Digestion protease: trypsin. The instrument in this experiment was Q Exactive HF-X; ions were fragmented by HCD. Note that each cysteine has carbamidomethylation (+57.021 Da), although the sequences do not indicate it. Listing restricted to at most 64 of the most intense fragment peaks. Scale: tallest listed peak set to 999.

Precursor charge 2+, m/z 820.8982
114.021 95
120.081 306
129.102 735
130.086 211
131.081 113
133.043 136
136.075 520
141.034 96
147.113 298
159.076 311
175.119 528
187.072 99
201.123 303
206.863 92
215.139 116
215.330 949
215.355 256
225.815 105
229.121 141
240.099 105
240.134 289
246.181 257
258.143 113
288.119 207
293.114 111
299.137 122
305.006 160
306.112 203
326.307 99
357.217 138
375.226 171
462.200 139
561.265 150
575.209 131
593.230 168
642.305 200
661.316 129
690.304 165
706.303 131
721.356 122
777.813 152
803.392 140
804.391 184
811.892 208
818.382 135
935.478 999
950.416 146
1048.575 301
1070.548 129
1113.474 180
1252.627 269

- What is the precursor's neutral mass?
  1639.782 Da [(m/z − 1.00728) × 2].

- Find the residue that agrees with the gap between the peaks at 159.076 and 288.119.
  Observed difference: 129.043. Matching residue: glutamate (E). Residue mass: 129.043.

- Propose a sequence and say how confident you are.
  TGETGM(ox)LPSNYVEKV, probability 0.99

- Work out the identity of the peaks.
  {"y2+": 246.181, "y3+": 375.226, "y8+": 935.478, "y9+": 1048.575, "y11+": 1252.627, "b2+": 159.076, "b3+": 288.119, "b6+": 593.230, "b7+": 706.303, "y3-H2O+": 357.217, "b6-H2O+": 575.209, "a2+": 131.081, "p-H2O++": 811.892, "int(PSN)": 299.137, "int(TGM(ox))": 306.112, "int(PSNY)": 462.200, "int(PSNYV)": 561.265, "imm. Y": 136.075}

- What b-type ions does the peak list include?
  b2, b3, b6 and b7.

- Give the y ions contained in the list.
  y2, y3, y8, y9 and y11.